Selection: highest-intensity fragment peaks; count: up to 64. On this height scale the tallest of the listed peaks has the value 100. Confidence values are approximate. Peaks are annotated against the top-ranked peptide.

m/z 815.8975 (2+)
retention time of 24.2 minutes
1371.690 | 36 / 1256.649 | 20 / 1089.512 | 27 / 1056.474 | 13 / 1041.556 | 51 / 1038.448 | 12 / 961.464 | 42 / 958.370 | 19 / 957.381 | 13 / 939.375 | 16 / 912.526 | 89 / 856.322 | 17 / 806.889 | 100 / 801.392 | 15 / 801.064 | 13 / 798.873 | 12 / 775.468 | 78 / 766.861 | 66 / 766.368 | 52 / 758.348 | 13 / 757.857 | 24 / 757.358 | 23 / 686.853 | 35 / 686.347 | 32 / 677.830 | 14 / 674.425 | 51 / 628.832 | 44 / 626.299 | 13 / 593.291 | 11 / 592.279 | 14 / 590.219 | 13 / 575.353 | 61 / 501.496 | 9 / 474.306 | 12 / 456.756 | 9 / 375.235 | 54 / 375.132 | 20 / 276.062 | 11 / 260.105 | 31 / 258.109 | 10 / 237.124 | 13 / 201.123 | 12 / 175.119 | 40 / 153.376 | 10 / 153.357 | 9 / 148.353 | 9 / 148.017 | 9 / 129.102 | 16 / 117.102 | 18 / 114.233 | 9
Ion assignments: y1 175.119 | y3 375.235 | y4 474.306 | y5 575.353 | y6 674.425 | y7 775.468 | y8 912.526 | y9 1041.556 | y11 1256.649 | y11^2+ 628.832 | y12 1371.690 | y12^2+ 686.347 | y13^2+ 766.368 | b2 260.105 | b3 375.132 | b5 590.219 | b7 856.322 | b8 957.381 | y12-NH3^2+ 677.830 | y13-H2O^2+ 757.358 | y13-NH3^2+ 757.857 | b8-H2O 939.375 | b9-H2O 1038.448 | parent-H2O^2+ 806.889 | internal TV 201.123 | internal QE 258.109 | y12^2+ M+1 686.853
Best match: VC(cam)DSQEHTVTVSLR 0.99
Modified residues: carbamidomethylation on C2
Calculated mass: 1629.7781 Da
Matched intensity: 72%
Backbone bonds with an ion: 11 of 13
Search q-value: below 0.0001
Order not fixed by the main ion series: S4-Q5, S12-L13

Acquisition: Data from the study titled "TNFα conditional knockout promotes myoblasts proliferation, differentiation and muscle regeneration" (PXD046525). Sample species: Mus musculus. Sample details: material: primary myoblasts; genotype: floxed control (Tnf flox); time: 2 days differentiation; extract: nuclear protein fraction. The protease here was trypsin. Mass spectrometer: Orbitrap Exploris 480. Fragmentation method: HCD.